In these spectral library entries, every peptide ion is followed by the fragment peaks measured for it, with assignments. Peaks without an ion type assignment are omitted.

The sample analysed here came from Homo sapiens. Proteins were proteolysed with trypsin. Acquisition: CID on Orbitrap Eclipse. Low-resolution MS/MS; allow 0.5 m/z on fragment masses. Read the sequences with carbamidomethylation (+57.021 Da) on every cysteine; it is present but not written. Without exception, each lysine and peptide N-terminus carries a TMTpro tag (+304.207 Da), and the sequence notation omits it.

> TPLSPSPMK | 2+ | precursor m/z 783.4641
406.3 / 430 <b(1)>
451.4 / 112 <y(1)>
588.3 / 111 <a(3)>
616.4 / 287 <b(3)>
675.5 / 39 <a(4)>
679.5 / 321 <y(3)>
685.4 / 61 <b(4)-H2O>
703.5 / 395 <b(4)>
774.5 / 112 <parent-H2O++>
863.6 / 624 <y(5)>
864.5 / 30 <y(5) 13C>
887.5 / 129 <b(6)>
950.6 / 341 <y(6)>
1115.6 / 69 <b(8)>
1160.8 / 999 <y(8)>
1161.8 / 99 <y(8) 13C>
ID confidence: near certain, 99%

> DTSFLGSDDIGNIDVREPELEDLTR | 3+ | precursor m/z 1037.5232
389.3 / 244 <y(3)>
420.2 / 123 <b(1)>
504.3 / 115 <y(4)>
608.4 / 69 <b(3)>
679.1 / 999 <y(11)++>
746.4 / 129 <y(6)>
755.5 / 104 <b(4)>
868.5 / 141 <b(5)>
925.7 / 65 <b(6)>
935.4 / 886 <y(16)++>
972.6 / 350 <y(8)>
973.6 / 226 <y(8) 13C>
992.7 / 346 <y(17)++>
1101.7 / 76 <y(9)>
1122.3 / 88 <y(20)++>
1127.6 / 245 <b(8)>
1128.6 / 119 <b(8) 13C>
1183.5 / 155 <b(19)++>
1224.5 / 52 <b(9)-H2O>
1242.5 / 382 <b(9)>
1243.6 / 219 <b(9) 13C>
1252.0 / 53 <y(22)++>
1304.4 / 88 <b(21)++>
1356.8 / 198 <y(11)>
1357.7 / 135 <y(11) 13C>
1362.0 / 323 <b(22)++>
1468.9 / 117 <b(24)++>
1526.7 / 66 <b(12)>
1754.8 / 204 <b(14)>
1755.8 / 427 <y(15)>
1756.9 / 101 <y(15) 13C>
ID confidence: near certain, 99%

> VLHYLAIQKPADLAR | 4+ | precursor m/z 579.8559
327.9 / 780 <b(3)++>
359.3 / 108 <y(3)>
404.3 / 83 <b(1)>
409.5 / 818 <b(4)++>
466.1 / 653 <b(5)++>
501.6 / 796 <b(6)++>
517.4 / 416 <b(2)>
518.4 / 129 <b(2) 13C>
538.2 / 327 <y(7)++>
558.2 / 126 <b(7)++>
559.3 / 841 <b(9)+++>
601.9 / 189 <y(8)++>
622.2 / 168 <b(8)++>
642.4 / 415 <y(6)>
643.4 / 198 <y(6) 13C>
653.6 / 82 <b(12)+++>
654.5 / 247 <b(3)>
655.4 / 93 <b(3) 13C>
658.7 / 570 <y(9)++>
693.9 / 560 <y(10)++>
750.8 / 999 <y(11)++>
832.4 / 591 <y(12)++>
ID confidence: near certain, 99%